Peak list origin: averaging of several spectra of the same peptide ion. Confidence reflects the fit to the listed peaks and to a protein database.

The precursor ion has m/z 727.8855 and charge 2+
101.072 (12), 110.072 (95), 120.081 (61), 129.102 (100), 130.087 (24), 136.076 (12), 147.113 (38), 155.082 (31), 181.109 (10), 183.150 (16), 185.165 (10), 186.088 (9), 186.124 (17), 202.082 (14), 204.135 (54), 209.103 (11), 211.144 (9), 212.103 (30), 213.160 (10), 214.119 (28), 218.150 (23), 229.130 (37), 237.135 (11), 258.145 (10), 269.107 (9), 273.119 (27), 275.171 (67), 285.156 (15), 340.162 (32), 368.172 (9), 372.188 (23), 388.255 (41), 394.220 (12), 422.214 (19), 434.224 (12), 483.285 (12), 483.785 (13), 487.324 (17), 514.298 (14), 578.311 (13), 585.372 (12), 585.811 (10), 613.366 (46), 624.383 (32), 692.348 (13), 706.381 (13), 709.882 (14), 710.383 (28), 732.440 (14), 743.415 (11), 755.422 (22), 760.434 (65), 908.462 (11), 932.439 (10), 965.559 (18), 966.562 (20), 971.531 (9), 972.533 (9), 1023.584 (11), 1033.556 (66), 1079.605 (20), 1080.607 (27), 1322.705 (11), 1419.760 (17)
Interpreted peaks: {"immonium H": 110.072, "immonium F": 120.081, "y1-H2O": 129.102, "y1-NH3": 130.087, "y1": 147.113, "a2": 186.124, "b2": 214.119, "y2": 218.150, "b3": 285.156, "a4": 394.220, "b4": 422.214, "y4": 434.224, "y10^2": 585.811, "b8": 908.462, "y9": 1033.556, "y12-H2O": 1322.705}
Top candidate: (carb)-AVAHPELFLSEAK
Probability: 0.99
Mods: carbamylation on the N-terminus | Formula: C66H103N17O20 | Monoisotopic mass: 1453.7565 Da | Bonds covered: 7 of 12 | Order not fixed by the main ion series: A1-V2, P5-F8, S10-E11

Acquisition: Material from Escherichia coli was analysed. Which fragmentation method? HCD.